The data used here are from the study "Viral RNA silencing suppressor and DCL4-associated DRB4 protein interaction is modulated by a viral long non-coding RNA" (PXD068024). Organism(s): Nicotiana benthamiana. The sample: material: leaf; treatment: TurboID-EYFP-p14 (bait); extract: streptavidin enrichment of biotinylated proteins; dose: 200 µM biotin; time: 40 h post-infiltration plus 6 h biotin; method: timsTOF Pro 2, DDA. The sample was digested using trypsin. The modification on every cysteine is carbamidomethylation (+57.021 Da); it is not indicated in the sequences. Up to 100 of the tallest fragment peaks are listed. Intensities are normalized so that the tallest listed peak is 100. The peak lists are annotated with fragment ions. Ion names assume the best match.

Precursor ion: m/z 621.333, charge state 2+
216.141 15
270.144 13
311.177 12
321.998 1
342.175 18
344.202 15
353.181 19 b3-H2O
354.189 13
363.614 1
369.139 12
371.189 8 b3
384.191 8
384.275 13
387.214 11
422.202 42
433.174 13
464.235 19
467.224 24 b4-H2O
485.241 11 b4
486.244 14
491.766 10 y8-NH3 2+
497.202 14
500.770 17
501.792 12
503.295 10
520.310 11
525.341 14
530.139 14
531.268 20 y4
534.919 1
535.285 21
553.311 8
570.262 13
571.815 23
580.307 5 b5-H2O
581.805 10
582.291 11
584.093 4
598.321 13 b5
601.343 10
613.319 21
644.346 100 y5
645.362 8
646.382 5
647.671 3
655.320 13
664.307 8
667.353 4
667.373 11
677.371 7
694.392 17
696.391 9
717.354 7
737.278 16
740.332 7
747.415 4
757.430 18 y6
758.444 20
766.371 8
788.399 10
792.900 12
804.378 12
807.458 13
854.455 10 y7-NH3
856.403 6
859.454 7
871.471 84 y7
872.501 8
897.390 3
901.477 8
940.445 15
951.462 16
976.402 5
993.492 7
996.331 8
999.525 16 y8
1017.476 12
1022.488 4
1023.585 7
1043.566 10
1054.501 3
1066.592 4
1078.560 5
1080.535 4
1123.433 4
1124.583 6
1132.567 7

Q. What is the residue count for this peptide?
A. The peptide is 10 residues long.

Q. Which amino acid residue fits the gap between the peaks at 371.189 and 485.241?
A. gap=114.052; residue=asparagine (N); residue mass=114.043

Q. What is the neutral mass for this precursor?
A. It comes to 1240.651 Da, via (m/z − 1.00728) × 2.

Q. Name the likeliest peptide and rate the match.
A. ELQNILNQNR
Confidence: 99%

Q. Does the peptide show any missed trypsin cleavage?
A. Missed cleavages: none.

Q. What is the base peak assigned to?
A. m/z 644.346 is labelled y5, which refers to the last 5 residues (LNQNR), charge 1+.

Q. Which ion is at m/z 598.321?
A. At m/z 598.321 the ion is b5, which denotes the first 5 residues (ELQNI), charge 1+.

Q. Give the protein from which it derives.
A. Nuclear pore complex protein Nup133b (NbNup133b, W6JJC4), residues 721 to 730.